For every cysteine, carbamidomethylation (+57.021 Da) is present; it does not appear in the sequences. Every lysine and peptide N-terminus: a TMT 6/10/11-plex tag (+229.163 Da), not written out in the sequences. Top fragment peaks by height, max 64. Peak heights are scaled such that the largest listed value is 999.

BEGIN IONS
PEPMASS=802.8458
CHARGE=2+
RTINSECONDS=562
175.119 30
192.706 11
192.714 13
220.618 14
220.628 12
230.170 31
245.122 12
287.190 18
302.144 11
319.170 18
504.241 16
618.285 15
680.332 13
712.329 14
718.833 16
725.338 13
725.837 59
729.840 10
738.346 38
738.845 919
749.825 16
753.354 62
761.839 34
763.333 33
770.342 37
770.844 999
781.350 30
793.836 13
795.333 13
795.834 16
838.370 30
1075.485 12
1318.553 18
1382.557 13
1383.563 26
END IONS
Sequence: GGCGGYGPGM[Oxidation]M[Oxidation]GSR
Match probability: 90%
Modifications: oxidation on M10 and oxidation on M11
Elemental formula: C60[13C]4H102N19[15N]O22S3
Calculated mass: 1603.6744 Da
Precursor error: +1.6 ppm
Backbone bonds with an ion: 7 of 13
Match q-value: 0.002
Order not shown by the fragments: G2-C3, P8-M11, G12-S13
Identified fragments:
175.119 → y1
230.170 → tag ion
245.122 → y2-NH3
287.190 → b1
302.144 → y3-NH3
319.170 → y3
504.241 → b3
618.285 → b5
753.354 → a6
763.333 → b6-H2O
770.844 → prec-CH4SO 2+
781.350 → b6
793.836 → prec-H2O 2+
838.370 → b7
1075.485 → b10-CH4SO

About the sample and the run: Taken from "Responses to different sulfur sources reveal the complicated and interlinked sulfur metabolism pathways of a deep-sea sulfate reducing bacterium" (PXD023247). Species of origin: Oceanidesulfovibrio marinus. Peptides were generated by digestion with trypsin. The mass spectrometer used was Q Exactive Plus, with HCD as the fragmentation method.